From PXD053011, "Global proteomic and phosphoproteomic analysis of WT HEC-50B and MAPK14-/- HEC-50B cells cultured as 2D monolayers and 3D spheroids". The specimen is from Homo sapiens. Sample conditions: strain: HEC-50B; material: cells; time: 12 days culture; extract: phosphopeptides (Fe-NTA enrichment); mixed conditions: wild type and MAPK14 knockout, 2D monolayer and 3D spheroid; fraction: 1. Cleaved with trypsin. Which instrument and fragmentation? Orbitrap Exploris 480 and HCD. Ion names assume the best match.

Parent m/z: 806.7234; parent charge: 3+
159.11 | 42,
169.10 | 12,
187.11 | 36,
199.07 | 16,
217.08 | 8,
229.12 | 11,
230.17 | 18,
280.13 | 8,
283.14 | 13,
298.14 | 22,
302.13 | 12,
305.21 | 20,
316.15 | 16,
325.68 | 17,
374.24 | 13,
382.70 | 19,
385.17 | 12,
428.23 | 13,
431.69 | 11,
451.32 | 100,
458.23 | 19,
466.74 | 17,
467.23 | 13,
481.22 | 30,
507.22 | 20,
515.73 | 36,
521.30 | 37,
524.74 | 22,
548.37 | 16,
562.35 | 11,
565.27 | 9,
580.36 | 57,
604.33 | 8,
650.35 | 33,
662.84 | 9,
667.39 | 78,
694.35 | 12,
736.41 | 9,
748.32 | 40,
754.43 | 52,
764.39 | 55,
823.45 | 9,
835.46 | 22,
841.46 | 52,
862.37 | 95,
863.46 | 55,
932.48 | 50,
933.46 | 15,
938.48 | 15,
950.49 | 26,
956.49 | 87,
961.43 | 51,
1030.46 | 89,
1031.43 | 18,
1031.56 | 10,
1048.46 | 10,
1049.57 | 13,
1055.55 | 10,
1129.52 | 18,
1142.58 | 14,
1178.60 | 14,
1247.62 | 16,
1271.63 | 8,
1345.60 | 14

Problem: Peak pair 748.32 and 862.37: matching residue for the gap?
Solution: The residue matching the gap of 114.05 is asparagine (N), residue mass 114.04.

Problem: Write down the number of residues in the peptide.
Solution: It contains 16 residues.

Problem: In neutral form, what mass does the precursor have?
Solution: Result 2417.148 Da; calc: (m/z − 1.00728) × 3.

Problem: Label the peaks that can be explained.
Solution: 451.32: y1 +K(+304.21), 580.36: y2 +E, 667.39: y3 +S, 754.43: y4 +S, 841.46: y5 +S, 956.49: y6 +D, 1055.55: y7 +V, 1142.58: y8 +S, 1271.63: y9 +E, 748.32: b3 +(+304.21)-S(+79.97)FE, 862.37: b4 +N, 961.43: b5 +V, 1048.46: b6 +S, 562.35: y2-H2O, 736.41: y4-H2O, 823.45: y5-H2O, 938.48: y6-H2O, 521.30: b2-H3PO4, 650.35: b3-H3PO4, 764.39: b4-H3PO4, 863.46: b5-H3PO4, 950.49: b6-H3PO4, 1030.46: b6-H2O, 1031.43: b6-NH3, 1129.52: b7-H2O, 1178.60: b8-H3PO4, 1345.60: b9-H2O, 159.11: internal VS-CO, 169.10: internal VS-H2O, 187.11: internal VS, 199.07: internal ES-H2O, 217.08: internal ES, 229.12: internal VE, 298.14: internal SVE-H2O, 302.13: internal SVD, 316.15: internal SVE, 305.21: cleaved tag

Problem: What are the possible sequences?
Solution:
1. (+304.21)-S(+79.97)FENVSVESVDSSSEK(+304.21) | confident, 99%